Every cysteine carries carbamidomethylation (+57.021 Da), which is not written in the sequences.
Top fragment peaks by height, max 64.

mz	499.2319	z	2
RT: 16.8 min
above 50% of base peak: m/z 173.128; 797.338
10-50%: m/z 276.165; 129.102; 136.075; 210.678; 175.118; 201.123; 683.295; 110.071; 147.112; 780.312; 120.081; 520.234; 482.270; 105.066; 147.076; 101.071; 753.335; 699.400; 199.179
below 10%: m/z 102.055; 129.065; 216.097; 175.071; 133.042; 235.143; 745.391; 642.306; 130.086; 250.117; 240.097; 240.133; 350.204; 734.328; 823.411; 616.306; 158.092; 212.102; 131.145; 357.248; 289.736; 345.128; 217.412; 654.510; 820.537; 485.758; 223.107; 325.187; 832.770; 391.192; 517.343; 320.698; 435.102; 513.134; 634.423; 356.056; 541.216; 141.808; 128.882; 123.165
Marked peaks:
mz,ion
175.118,y1+
276.165,y2+
391.192,y3+
520.234,y4+
683.295,y5+
797.338,y6+
201.123,b2+
158.092,y1-NH3+
780.312,y6-NH3+
173.128,a2+
102.055,imm. E
136.075,imm. Y
Suggested sequence: SINYEDTR (99%)
Formula: C41H64N12O17
Precursor error: -2.0 ppm
Cleavages seen: 6 of 7
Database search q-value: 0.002
Protein: PDZ and LIM domain protein 5-like isoform X1 (LOC116308055, A0A6P8J2Q6)
Neutral mass: 996.449 Da
Peptide ends: one end was not made by the enzyme
Stretches of unproven order: S1-I2

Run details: Sample origin: Actinia fragacea. Recorded for this sample: extract: SDT buffer protein extract, trypsin digest. The digest was prepared with trypsin. Acquisition details: instrument Q Exactive HF, fragmentation HCD.